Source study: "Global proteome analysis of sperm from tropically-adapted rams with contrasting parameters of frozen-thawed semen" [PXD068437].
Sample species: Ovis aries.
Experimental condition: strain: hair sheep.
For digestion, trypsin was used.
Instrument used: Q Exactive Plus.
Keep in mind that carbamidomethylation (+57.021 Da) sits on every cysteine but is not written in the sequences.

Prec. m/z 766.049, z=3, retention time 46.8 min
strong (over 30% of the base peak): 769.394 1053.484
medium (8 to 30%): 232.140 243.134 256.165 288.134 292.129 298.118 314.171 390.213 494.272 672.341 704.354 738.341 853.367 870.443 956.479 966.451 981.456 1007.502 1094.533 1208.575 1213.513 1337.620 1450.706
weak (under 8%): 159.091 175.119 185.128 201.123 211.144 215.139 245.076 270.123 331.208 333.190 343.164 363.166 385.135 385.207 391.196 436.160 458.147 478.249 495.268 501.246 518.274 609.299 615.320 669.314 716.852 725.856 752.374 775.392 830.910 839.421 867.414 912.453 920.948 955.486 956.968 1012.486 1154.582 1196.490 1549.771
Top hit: AAIEAYQVLENSHTPGPANTGR
Assignment confidence: secure
Matched intensity: 56%; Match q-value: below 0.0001
Fragment assignments: 769.394 y(8) | 870.443 y(9) | 243.134 int IE | 1208.575 y(12) | 1337.620 y(13) | 1450.706 y(14) | 1007.502 y(10) | 292.129 int YQ | 256.165 b(3) | 1094.533 y(11) | 232.140 y(2) | 314.171 int AIE | 956.479 y(18)^2 | 672.341 y(7) | 363.166 int AYQ | 215.139 int IE-28 | 175.119 y(1) | 615.320 y(6) | 725.856 y(14)^2 | 385.207 b(4) | 518.274 y(5) | 920.948 y(17)^2 | 775.392 y(15)^2 | 830.910 y(16)-17^2 | 1549.771 y(15) | 333.190 y(3) | 752.374 y(8)-17 | 501.246 y(5)-17 | 716.852 y(14)-18^2 | 1012.486 y(19)-17^2 | 839.421 y(16)^2 | 669.314 y(13)^2 | 185.128 int AI | 391.196 int YQV
Likely also present: EWCSLDEDYVGR (2+, m/z 764.82): 331.208 y(3) | 494.272 y(4) | 609.299 y(5) | 738.341 y(6) | 853.367 y(7) | 966.451 y(8) | 1053.484 y(9) | 1213.513 y(10)